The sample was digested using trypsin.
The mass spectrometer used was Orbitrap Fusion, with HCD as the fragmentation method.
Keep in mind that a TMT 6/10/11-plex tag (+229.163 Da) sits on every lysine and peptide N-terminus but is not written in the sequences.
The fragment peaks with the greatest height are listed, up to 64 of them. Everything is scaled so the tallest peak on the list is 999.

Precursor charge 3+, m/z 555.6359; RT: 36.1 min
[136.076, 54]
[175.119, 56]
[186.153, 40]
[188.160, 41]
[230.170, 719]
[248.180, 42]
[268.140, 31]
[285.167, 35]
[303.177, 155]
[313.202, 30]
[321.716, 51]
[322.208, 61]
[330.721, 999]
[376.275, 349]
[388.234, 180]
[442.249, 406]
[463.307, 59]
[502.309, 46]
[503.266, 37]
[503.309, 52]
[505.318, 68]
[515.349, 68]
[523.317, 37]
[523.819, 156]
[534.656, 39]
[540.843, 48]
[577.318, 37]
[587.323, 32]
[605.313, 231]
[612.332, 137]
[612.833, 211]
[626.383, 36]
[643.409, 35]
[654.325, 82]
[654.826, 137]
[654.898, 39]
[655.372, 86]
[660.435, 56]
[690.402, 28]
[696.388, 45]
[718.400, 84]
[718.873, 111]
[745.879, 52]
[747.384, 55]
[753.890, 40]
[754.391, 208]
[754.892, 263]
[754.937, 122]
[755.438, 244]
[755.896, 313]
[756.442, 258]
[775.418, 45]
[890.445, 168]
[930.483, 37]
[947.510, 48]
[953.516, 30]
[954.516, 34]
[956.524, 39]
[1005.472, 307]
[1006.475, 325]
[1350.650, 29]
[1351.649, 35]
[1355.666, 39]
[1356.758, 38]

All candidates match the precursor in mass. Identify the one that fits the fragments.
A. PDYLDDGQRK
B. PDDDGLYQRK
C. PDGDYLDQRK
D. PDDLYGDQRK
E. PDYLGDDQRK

Option E.

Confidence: high, 99%
Assignments: y1 376.275 | y3 660.435 | y3++ 330.721 | y4++ 388.234 | y6 947.510 | y8++ 612.332 | b2 442.249 | b3 605.313 | b4 718.400 | b5 775.418 | b6 890.445 | b7 1005.472 | y2-NH3 515.349 | y3-NH3 643.409 | y3-NH3++ 322.208 | y6-NH3 930.483 | a3 577.318 | a4 690.402 | int(QR) 285.167 | immonium Y 136.076 | tag ion 230.170 | b7 isotope 1006.475